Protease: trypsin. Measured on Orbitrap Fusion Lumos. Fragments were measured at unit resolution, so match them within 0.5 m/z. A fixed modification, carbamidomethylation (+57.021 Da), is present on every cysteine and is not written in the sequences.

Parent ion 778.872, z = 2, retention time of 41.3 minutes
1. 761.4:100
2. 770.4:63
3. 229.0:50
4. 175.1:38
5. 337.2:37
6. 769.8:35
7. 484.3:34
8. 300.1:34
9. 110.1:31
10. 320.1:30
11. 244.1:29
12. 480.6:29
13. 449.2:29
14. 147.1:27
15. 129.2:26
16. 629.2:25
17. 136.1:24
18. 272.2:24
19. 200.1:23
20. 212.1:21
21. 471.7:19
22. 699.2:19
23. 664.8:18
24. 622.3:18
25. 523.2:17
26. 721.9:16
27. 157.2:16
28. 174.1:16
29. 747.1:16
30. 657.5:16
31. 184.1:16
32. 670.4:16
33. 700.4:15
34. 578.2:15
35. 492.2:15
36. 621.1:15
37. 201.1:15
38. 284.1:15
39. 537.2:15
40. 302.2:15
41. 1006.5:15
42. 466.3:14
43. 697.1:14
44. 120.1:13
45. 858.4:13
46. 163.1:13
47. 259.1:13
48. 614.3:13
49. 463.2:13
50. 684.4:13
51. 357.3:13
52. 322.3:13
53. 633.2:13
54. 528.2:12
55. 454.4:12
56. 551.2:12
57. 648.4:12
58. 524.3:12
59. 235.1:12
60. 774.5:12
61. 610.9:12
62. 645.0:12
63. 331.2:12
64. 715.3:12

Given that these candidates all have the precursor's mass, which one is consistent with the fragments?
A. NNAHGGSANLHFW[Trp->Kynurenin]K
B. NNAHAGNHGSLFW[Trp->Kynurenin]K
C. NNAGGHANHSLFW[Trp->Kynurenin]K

C
Count the b and y ions that match: 14 for A, 12 for B and 16 for C.

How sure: good
Ion assignments: {"b2+": 229.0, "y2+": 337.2, "precursor-H2O++": 769.8, "y3+": 484.3, "b3+": 300.1, "immonium H": 110.1, "y2-NH3+": 320.1, "y1+": 147.1, "y1-H2O+": 129.2, "a3+": 272.2, "b2-NH3+": 212.1, "b7+": 622.3, "a6+": 523.2, "y13++": 721.9, "y8+": 1006.5, "y3-H2O+": 466.3, "immonium F": 120.1, "y5+": 684.4, "b4+": 357.3, "b6+": 551.2}